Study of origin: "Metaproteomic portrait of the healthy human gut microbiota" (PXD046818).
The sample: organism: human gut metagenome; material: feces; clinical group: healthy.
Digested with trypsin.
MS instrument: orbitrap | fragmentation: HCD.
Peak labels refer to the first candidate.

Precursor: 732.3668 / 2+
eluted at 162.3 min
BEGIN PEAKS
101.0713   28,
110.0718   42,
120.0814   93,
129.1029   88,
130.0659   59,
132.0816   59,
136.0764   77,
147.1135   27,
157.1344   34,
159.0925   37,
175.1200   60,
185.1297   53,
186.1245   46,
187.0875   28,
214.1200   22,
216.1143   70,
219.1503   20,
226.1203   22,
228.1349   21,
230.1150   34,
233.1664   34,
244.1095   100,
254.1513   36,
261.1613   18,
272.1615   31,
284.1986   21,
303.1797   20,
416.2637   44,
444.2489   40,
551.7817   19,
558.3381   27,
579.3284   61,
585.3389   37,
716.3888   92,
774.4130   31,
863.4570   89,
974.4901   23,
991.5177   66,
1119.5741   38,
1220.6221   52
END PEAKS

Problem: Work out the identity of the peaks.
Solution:
* 175.1200 = y1
* 416.2637 = y4
* 579.3284 = y5
* 716.3888 = y6
* 863.4570 = y7
* 991.5177 = y8
* 1119.5741 = y9
* 1220.6221 = y10
* 244.1095 = b2
* 974.4901 = y8-NH3
* 551.7817 = y9-NH3 2+
* 216.1143 = a2
* 157.1344 = int AI-CO
* 185.1297 = int AI
* 230.1150 = int TQ
* 101.0713 = imm Q
* 110.0718 = imm H
* 120.0814 = imm F
* 136.0764 = imm Y
* 159.0925 = imm W

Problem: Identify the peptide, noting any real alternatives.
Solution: GWTQQFHYGAIR
Assignment confidence: 99%